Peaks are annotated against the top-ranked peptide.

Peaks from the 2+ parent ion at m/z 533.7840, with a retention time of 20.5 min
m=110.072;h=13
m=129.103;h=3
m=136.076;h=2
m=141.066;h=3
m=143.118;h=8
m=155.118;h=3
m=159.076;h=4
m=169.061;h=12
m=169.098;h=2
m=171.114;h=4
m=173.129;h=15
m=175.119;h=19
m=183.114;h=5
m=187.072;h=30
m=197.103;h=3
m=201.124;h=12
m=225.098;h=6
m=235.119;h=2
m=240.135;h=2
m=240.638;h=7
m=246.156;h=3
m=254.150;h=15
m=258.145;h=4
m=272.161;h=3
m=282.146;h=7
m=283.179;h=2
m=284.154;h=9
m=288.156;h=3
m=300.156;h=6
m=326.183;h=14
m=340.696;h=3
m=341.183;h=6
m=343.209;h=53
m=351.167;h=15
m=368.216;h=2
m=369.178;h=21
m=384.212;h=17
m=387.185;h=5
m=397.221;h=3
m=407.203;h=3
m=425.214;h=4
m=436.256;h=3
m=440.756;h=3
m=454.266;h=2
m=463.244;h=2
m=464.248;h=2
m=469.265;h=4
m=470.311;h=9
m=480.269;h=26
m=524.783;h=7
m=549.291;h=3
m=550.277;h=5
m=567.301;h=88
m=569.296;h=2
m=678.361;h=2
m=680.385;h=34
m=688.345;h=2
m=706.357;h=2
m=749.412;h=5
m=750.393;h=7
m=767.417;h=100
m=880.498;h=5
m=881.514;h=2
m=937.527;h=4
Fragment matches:
767.417: y7
567.301: y5
343.209: y3
680.385: y6
187.072: b2
480.269: y4
369.178: b4-H2O
175.119: y1
384.212: y7^2
173.129: IS-CO internal
326.183: y3-NH3
110.072: immonium H
201.124: IS internal
169.061: b2-H2O
284.154: y5^2
143.118: GI-CO internal
524.783: parent-H2O^2
750.393: y7-NH3
282.146: b3-H2O
300.156: b3
225.098: SH internal
749.412: y7-H2O
387.185: b4
183.114: IS-H2O internal
880.498: y8
550.277: y5-NH3
469.265: y9^2
425.214: SISH internal
159.076: a2
937.527: y9
258.145: GIS internal
171.114: GI internal
197.103: SH-CO internal
440.756: y8^2
340.696: y6^2
549.291: y5-H2O
272.161: a3
246.156: y2
288.156: SIS internal
569.296: b6-H2O
169.098: PA internal
706.357: b7-H2O
240.135: GIS-H2O internal
463.244: y4-NH3
235.119: HP internal
Candidate: EGISISHPAR [very high, 99%]
Chemical formula: C45H75N15O15 | Precursor mass error: -3.1 ppm | Order taken from the database: none

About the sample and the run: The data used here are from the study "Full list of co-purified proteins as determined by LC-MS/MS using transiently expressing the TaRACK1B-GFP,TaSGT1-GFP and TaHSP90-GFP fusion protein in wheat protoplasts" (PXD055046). This sample is of Triticum aestivum origin. Protoplasts harvested 16 h after transfection, lysed, immunoprecipitated on beads, glycine elution; SDS lysis, overnight trypsin digestion, C18 desalting; nanoLC (Easy nLC) Q Exactive LC-MS/MS, data-dependent acquisition. Conditions of this sample: material: protoplasts; genotype: transient expression of TaSGT1-GFP; treatment: bait TaSGT1-GFP; time: 16 h after transfection; extract: immunoprecipitation eluate. The protease here was trypsin. The spectra were recorded with HCD fragmentation.